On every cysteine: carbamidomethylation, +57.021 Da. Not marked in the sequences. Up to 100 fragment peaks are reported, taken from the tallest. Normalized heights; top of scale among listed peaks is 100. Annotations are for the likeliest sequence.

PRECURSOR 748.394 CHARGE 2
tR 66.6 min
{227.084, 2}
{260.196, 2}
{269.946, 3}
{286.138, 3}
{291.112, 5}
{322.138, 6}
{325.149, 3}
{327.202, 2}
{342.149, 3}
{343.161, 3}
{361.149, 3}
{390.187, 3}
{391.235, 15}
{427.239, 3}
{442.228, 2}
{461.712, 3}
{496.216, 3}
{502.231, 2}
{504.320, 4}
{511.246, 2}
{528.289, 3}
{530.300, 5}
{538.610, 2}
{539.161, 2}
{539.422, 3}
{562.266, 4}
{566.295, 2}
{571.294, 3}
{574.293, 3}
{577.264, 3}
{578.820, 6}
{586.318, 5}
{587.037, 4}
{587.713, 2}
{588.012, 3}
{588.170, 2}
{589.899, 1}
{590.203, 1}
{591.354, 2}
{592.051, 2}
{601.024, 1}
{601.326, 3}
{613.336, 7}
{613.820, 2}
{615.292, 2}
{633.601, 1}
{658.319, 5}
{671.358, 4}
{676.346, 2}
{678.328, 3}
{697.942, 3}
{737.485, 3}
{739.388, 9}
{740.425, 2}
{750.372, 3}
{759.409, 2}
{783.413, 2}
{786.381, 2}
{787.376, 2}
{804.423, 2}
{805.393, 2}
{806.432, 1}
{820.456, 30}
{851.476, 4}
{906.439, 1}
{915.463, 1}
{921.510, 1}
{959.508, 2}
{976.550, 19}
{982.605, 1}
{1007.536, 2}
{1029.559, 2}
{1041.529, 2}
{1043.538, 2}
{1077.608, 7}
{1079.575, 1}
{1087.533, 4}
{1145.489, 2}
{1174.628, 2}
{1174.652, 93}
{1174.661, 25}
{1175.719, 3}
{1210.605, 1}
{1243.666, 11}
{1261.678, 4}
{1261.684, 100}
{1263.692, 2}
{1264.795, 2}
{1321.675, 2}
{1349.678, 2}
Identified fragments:
260.196	y2+
391.235	y3+
504.320	y4+
591.354	y5+
820.456	y7+
976.550	y9+
1077.608	y10+
1174.652	y11+
1261.684	y12+
322.138	b3+
577.264	b6+
1349.678	b13+
959.508	y9-NH3+
530.300	y10-H2O++
578.820	y11-H2O++
1243.666	y12-H2O+
502.231	b5-H2O+
658.319	b7-H2O+
786.381	b8-H2O+
787.376	b8-NH3+
1087.533	b11-H2O+
1321.675	a13+
739.388	prec-H2O++
286.138	internal SPT
343.161	internal SPTG
Rank 1: SFSPTGVQTSLMLK - 99%
Elemental formula: C66H110N16O21S
Calculated mass: 1494.7752 Da
Explained intensity: 65%
Measured neutral mass: 1494.773 Da
Residues whose order the peaks leave open: S1-F2, Q8-T9

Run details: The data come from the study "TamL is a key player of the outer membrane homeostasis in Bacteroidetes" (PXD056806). In terms of species, the sample is from Flavobacterium johnsoniae. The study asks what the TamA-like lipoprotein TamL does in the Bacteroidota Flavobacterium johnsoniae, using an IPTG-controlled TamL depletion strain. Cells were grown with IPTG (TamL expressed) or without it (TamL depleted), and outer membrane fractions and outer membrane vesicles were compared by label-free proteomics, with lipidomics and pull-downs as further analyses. Experimental condition: medium: CYE medium. Protease: trypsin. Analysis was carried out on timsTOF Pro.